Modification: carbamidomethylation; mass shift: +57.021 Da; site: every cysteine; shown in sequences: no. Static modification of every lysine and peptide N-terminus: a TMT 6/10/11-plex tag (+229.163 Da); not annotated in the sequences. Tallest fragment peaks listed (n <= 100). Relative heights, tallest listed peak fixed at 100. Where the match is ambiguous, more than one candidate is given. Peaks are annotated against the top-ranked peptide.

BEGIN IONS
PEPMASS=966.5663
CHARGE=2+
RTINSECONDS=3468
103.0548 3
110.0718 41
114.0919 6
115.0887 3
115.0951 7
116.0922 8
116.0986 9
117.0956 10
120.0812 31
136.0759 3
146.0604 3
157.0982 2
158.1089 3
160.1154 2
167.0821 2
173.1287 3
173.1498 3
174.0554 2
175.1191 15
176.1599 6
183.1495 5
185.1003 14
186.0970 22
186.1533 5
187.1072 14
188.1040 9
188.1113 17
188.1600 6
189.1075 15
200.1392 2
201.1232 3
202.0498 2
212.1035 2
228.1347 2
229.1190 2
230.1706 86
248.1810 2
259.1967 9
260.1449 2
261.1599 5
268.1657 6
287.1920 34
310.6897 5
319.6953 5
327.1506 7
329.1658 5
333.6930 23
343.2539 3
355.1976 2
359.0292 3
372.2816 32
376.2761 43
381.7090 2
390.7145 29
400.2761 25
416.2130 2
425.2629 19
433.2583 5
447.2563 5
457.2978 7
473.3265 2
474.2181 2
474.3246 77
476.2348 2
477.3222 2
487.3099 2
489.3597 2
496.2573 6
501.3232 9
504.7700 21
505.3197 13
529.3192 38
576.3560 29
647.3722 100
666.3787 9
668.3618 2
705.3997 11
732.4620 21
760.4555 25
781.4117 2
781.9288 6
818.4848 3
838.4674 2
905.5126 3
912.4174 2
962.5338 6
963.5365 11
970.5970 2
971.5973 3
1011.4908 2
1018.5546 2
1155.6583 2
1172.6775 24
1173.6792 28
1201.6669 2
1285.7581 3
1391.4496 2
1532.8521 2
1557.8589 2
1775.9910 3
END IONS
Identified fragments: 647.3722 (b(4)); 230.1706 (cleaved tag); 376.2761 (y(1)); 287.1920 (b(1)); 372.2816 (a(2)); 576.3560 (y(3)); 1173.6792 (y(9) M+1); 400.2761 (b(2)); 760.4555 (b(5)); 1172.6775 (y(9)); 732.4620 (a(5)); 505.3197 (y(2)); 705.3997 (y(4)); 259.1967 (a(1)); 457.2978 (b(3)); 962.5338 (y(7)); 268.1657 (int. PLG); 1285.7581 (y(10)); 905.5126 (y(6)); 818.4848 (y(5)); 970.5970 (b(7)); 1532.8521 (y(12)); 355.1976 (int. PLGS); 487.3099 (y(2)-H2O)
Proposed peptides:
  GIGW[Trp->Kynurenin]LPLGSLEAEK (0.90)
Modified residues: oxidation to kynurenine on W4 | Elemental formula: C83[13C]8H148N18[15N]2O25 | Error: +2.4 ppm | Matched intensity: 46% | Bonds covered: 12 of 13 | Protein match: Nebulin (Neb, A0A571BF58) | Position in protein: 1929-1942 | Observed mass: 1931.118 Da | Stretches of unproven order: P6-L7

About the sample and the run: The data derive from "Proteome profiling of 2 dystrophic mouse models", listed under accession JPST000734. Sampled organism(s): Mus musculus. The protease used was trypsin. Mass spectrometer: Q Exactive. Fragmentation method: HCD.